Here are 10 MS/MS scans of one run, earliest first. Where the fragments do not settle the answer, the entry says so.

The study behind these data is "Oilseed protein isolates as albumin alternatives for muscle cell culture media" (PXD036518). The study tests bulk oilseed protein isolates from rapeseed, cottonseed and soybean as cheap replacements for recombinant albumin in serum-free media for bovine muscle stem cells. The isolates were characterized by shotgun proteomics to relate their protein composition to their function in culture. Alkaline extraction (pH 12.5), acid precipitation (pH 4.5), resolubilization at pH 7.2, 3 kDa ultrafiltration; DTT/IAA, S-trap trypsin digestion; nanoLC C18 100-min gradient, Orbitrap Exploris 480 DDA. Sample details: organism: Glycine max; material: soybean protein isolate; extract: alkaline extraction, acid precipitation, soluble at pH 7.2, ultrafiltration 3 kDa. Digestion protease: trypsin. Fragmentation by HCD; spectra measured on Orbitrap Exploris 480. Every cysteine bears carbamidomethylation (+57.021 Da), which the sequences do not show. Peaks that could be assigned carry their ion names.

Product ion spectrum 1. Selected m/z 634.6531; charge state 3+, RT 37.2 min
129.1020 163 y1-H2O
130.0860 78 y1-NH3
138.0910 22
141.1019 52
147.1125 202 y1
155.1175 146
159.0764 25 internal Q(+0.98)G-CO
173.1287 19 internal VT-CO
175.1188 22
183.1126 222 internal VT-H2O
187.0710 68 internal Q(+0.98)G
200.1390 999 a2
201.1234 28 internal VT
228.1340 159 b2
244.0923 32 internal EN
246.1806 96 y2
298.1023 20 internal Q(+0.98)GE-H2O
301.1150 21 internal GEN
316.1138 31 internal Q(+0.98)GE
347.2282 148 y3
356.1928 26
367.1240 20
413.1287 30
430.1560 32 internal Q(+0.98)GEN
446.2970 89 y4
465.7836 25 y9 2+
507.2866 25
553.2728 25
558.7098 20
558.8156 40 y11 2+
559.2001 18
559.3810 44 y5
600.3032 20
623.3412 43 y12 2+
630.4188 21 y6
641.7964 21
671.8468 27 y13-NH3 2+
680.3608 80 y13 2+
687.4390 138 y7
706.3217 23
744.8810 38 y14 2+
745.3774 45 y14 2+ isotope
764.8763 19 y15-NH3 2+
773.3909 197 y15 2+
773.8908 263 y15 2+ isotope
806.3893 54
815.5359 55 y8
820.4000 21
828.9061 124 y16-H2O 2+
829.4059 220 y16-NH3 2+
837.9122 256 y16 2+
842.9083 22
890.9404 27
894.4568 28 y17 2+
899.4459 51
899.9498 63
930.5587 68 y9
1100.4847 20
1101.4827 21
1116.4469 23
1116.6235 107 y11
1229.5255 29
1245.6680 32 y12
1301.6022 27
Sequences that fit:
1. NLQ(+0.98)GENEGEDKGAIVTVK 0.60
2. NLQGEN(+0.98)EGEDKGAIVTVK 0.25
These differ only in where the modification sits.
Protein match: Glycinin G1 (GY1, P04776)

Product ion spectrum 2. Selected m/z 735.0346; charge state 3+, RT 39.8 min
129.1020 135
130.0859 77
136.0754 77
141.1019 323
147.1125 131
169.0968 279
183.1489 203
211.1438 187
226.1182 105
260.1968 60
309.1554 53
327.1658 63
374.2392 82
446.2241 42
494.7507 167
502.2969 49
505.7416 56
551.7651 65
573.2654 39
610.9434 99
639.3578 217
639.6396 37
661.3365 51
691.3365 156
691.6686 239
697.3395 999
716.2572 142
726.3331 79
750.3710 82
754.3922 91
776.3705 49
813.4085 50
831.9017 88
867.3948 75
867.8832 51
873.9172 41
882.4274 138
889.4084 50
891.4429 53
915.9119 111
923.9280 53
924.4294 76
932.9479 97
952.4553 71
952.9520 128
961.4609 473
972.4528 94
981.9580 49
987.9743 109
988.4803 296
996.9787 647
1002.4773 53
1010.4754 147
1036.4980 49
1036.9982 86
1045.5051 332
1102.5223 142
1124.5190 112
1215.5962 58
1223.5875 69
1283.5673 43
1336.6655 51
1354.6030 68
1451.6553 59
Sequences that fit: unknown

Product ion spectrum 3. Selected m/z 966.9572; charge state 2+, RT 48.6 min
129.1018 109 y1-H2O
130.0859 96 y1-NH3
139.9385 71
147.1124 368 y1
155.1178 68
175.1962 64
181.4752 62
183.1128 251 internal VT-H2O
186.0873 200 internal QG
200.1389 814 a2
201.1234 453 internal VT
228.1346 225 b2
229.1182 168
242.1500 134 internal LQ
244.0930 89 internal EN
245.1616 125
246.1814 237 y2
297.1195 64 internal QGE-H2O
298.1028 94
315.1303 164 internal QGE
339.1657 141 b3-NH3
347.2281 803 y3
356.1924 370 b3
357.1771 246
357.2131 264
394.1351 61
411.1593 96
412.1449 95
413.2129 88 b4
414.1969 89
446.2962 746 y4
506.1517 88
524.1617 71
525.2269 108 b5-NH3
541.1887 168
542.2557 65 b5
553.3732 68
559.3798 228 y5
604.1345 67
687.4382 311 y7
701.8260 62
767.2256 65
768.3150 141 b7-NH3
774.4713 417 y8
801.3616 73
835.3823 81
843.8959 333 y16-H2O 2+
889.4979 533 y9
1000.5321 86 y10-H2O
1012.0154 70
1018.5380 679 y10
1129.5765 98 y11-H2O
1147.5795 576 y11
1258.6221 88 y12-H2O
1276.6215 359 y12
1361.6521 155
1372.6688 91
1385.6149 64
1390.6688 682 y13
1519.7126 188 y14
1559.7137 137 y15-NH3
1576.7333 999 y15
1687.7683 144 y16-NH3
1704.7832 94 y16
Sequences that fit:
1. NLQGENEEEDSGAIVTVK with an M+1 precursor 0.80
2. N(+0.98)LQGENEEEDSGAIVTVK 0.10
Either deamidation, or the instrument picked a heavier isotope.
Protein match: Glycinin G2 (GY2, P04405)

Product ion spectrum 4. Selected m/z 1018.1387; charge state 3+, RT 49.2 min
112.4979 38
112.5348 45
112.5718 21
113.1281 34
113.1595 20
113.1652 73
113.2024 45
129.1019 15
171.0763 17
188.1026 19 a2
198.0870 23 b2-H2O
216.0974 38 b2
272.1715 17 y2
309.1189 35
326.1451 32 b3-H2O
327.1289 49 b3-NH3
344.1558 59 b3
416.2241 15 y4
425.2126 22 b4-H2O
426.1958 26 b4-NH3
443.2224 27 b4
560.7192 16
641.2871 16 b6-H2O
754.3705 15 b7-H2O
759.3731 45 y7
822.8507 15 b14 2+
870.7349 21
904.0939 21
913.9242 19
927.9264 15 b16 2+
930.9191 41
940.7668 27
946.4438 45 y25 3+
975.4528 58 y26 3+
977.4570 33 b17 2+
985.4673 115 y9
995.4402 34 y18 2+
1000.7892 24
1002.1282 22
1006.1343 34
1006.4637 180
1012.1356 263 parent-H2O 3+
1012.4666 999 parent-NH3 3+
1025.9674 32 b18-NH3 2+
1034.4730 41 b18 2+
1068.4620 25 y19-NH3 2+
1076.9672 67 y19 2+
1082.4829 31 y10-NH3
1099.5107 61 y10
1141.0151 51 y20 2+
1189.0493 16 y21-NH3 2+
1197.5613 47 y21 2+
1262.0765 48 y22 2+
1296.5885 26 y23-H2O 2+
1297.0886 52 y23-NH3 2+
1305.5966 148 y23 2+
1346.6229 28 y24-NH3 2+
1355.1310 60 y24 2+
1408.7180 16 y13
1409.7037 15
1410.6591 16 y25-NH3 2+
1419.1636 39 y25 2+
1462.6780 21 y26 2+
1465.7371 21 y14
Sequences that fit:
1. QSQVSELKYEGNWGPLVNPESQQGSPR plus a calcium ion in place of two protons (+37.947 Da), site not determined 0.90
Protein match: Glycinin G4 (GY4, P02858)

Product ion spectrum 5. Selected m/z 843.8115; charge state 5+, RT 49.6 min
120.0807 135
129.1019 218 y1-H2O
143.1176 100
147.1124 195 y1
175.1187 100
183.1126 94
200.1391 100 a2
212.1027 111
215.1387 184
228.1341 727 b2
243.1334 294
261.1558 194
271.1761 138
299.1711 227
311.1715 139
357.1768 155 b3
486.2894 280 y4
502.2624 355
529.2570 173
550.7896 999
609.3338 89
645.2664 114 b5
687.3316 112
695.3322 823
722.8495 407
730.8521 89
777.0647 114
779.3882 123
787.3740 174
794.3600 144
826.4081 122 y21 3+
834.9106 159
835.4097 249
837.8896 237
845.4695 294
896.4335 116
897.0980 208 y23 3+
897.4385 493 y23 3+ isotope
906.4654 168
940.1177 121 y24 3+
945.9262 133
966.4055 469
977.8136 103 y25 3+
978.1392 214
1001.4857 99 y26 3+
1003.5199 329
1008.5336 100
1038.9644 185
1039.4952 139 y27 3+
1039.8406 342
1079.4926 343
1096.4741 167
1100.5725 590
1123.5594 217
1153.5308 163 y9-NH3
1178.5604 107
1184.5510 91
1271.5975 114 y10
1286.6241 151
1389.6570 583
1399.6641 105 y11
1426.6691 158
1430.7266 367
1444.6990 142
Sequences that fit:
1. LNECQLNNLNALEPDHRVESEGGLIQTW(+31.99)NSQHPELK 0.35

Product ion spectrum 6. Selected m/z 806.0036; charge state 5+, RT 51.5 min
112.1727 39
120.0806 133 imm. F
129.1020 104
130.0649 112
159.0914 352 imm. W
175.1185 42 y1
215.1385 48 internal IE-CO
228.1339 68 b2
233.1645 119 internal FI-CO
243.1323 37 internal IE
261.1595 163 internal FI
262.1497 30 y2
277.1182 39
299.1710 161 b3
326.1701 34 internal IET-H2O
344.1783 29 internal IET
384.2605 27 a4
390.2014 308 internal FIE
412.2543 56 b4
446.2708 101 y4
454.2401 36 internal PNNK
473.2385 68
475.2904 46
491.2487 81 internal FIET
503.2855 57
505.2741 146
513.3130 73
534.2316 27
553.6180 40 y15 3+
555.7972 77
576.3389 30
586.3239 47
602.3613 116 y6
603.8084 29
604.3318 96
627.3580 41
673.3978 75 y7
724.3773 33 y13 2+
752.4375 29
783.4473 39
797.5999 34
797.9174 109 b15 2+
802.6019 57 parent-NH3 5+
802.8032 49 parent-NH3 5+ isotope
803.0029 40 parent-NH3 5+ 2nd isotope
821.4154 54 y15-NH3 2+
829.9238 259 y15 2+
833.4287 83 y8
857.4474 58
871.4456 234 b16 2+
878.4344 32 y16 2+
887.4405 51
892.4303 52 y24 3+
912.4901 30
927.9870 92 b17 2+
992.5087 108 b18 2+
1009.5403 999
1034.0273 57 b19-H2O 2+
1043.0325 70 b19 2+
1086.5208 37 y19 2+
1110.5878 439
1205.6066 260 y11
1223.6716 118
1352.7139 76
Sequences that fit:
1. LNALKPDNRIESEGGFIETWN(-17.03)PNNKPFQCAGVALSR 0.55
2. LNALKPDNRIESEGGFIETWNPN(-17.03)NKPFQCAGVALSR 0.15
These differ only in where the modification sits.

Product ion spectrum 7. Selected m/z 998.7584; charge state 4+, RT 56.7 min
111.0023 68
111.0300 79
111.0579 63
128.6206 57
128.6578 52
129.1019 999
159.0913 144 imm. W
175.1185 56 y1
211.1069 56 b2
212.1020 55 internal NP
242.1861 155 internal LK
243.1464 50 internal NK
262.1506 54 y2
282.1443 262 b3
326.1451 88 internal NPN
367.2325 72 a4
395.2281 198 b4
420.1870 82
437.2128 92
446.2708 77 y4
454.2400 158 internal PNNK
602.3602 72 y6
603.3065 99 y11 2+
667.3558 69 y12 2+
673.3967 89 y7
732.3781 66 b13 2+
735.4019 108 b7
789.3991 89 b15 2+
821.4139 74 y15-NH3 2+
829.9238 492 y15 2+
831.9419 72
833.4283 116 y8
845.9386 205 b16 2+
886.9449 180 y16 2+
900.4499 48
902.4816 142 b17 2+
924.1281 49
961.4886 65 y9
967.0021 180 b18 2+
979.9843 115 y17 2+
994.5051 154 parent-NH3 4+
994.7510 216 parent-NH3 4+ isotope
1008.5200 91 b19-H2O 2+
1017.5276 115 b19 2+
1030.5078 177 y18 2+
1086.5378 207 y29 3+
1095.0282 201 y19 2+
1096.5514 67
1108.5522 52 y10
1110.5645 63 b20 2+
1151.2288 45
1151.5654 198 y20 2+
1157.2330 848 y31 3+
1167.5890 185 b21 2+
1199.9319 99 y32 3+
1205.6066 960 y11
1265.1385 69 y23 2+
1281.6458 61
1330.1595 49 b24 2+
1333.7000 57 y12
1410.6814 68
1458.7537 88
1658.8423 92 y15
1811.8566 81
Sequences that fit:
1. LN(-17.03)ALKPDNRIESEGGLIETWNPNNKPFQCAGVALSR 0.70

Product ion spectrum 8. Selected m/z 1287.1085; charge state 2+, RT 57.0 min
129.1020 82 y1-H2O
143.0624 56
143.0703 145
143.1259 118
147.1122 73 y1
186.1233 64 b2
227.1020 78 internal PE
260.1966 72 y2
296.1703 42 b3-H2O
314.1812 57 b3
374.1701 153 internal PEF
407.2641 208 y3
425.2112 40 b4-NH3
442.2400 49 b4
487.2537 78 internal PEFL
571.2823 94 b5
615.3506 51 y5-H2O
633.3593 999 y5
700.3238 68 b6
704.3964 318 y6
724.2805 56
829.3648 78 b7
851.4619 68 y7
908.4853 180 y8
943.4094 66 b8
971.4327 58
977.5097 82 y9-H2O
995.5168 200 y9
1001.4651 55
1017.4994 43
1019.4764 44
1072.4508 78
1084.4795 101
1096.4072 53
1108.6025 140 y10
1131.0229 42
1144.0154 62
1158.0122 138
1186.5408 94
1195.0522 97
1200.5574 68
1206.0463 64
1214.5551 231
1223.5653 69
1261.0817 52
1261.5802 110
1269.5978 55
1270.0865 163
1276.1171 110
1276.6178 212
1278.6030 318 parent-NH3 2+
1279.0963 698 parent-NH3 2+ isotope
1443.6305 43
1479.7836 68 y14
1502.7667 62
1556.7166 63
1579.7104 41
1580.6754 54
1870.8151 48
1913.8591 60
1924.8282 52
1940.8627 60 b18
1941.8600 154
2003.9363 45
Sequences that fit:
1. GKQQEEENEGSNILSGFAPEFLK with a sodium ion in place of a proton (+21.982 Da); the site is not settled 0.90
Protein match: Glycinin G2 (GY2, P04405)

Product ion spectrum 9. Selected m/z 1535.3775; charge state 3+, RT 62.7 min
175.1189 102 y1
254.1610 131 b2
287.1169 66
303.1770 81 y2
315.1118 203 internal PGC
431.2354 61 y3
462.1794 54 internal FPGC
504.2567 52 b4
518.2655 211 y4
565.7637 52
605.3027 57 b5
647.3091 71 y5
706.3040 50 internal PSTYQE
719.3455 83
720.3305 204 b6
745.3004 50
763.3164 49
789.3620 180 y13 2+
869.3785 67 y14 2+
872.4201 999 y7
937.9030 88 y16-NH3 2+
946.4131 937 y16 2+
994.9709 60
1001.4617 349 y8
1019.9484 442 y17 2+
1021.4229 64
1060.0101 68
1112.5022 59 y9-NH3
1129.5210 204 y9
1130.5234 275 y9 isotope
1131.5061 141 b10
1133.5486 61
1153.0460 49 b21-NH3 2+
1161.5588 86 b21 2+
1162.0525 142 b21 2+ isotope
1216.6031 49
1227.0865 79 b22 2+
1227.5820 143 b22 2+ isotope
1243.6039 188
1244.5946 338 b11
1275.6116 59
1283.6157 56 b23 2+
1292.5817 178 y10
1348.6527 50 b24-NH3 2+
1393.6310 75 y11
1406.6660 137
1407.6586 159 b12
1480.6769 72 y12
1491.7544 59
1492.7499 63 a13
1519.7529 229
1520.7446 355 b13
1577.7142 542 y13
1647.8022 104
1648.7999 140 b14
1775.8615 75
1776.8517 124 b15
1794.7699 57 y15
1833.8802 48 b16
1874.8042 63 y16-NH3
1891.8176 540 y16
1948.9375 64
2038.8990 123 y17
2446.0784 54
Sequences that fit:
1. RPSYTN(+0.98)GPQEIYIQQGNGIFGMIFPGCPSTYQEPQESQQR 0.50
2. RPSYTNGPQEIYIQ(+0.98)QGNGIFGMIFPGCPSTYQEPQESQQR 0.20
3. RPSYTNGPQEIYIQQGN(+0.98)GIFGMIFPGCPSTYQEPQESQQR 0.15
4. RPSYTNGPQEIYIQQ(+0.98)GNGIFGMIFPGCPSTYQEPQESQQR 0.10
These differ only in where the modification sits.
Protein match: Glycinin G2 (GY2, P04405)

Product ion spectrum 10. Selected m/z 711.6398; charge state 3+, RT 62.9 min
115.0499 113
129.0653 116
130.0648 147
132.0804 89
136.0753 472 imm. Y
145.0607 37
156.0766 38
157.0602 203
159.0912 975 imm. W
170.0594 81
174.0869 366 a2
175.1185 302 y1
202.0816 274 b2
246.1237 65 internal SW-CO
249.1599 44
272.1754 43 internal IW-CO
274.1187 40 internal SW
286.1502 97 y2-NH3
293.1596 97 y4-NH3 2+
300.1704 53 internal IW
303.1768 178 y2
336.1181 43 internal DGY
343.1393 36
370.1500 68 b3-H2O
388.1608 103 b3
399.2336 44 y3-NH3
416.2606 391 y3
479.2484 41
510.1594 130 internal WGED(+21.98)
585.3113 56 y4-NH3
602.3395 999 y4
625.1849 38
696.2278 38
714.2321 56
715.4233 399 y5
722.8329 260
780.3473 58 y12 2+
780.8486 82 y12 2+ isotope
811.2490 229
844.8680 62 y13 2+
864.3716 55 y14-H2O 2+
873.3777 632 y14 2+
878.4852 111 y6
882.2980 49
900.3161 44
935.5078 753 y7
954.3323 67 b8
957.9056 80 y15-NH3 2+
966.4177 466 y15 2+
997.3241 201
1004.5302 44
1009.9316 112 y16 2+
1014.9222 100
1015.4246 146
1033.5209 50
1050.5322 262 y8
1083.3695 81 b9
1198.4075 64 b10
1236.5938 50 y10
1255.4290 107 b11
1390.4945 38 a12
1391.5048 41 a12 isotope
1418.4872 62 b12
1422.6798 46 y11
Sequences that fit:
1. NSWGEDWGEDGYIWIQR plus a sodium ion in place of a proton (+21.982 Da), site not determined 0.90
Protein match: Maturing seed protein (P34, O64458)